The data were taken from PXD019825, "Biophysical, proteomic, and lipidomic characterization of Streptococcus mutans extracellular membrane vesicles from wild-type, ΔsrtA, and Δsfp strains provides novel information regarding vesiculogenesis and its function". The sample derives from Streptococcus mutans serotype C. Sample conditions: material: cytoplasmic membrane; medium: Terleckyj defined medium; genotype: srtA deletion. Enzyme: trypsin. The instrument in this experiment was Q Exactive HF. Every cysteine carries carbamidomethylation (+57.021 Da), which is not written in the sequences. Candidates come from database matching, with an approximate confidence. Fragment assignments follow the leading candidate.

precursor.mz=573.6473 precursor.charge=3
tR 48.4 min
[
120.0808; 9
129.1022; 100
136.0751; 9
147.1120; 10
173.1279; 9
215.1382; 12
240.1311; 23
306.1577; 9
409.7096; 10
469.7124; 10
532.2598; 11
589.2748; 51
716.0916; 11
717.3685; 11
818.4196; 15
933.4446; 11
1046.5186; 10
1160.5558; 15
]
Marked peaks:
306.1577 → y2 +MR
532.2598 → y4 +PE
589.2748 → y5 +G
717.3685 → y6 +K
818.4196 → y7 +T
409.7096 → y7++
933.4446 → y8 +D
1046.5186 → y9 +L
240.1311 → b2-NH3
120.0808 → b2-H2O++
Interpretation: QKVGFLLDTKGPEMR
ID confidence: near certain, 99%
Lower-ranked matches: none found
Modified residues: none | Calculated monoisotopic mass: 1717.9185 Da | Error: +0.9 ppm | Intensity explained: 47% | Cleavages seen: 7 of 14 | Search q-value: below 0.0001 | Protein's organism: Streptococcus mutans | Measured neutral mass: 1717.920 Da | Order not fixed by the main ion series: Q1-L6, P12-E13, M14-R15